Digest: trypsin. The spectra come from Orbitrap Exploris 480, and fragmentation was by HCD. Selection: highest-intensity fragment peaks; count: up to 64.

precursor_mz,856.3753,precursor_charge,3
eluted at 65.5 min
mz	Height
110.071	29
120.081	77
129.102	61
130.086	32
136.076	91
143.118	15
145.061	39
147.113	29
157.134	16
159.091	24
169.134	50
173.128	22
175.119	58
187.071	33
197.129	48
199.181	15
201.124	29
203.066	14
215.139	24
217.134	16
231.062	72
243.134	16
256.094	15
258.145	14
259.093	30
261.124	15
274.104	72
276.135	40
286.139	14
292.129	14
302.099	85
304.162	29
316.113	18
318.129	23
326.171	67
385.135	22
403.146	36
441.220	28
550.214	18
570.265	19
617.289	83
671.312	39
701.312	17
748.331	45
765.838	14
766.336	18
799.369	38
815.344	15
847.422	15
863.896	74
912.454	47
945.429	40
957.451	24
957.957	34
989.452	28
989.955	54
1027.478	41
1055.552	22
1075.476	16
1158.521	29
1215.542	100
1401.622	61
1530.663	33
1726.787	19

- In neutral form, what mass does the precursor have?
  Applying (m/z − 1.00728) × 3 yields 2566.104 Da.

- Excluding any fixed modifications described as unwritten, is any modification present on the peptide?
  No modifications to list.

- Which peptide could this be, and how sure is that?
  SGEEFQYPVEWGMDLQTEHER
Estimated probability: 0.99

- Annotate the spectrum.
  m/z 110.071: imm. H
m/z 120.081: imm. F
m/z 136.076: imm. Y
m/z 145.061: b(2)
m/z 159.091: imm. W
m/z 169.134: int PV-28
m/z 175.119: y(1)
m/z 187.071: int GE
m/z 197.129: int PV
m/z 256.094: b(3)-18
m/z 259.093: int EE
m/z 261.124: int YP
m/z 274.104: b(3)
m/z 276.135: int FQ
m/z 292.129: int QY
m/z 304.162: y(2)
m/z 316.113: int GEE
m/z 326.171: int PVE
m/z 385.135: b(4)-18
m/z 403.146: b(4)
m/z 441.220: y(3)
m/z 550.214: b(5)
m/z 570.265: y(4)
m/z 671.312: y(5)
m/z 701.312: y(11)^2+
m/z 765.838: y(12)^2+
m/z 766.336: y(12)^2+ 13C
m/z 799.369: y(6)
m/z 863.896: y(14)^2+
m/z 912.454: y(7)
m/z 945.429: y(15)^2+
m/z 1027.478: y(8)
m/z 1158.521: y(9)
m/z 1215.542: y(10)
m/z 1401.622: y(11)
m/z 1530.663: y(12)
m/z 1726.787: y(14)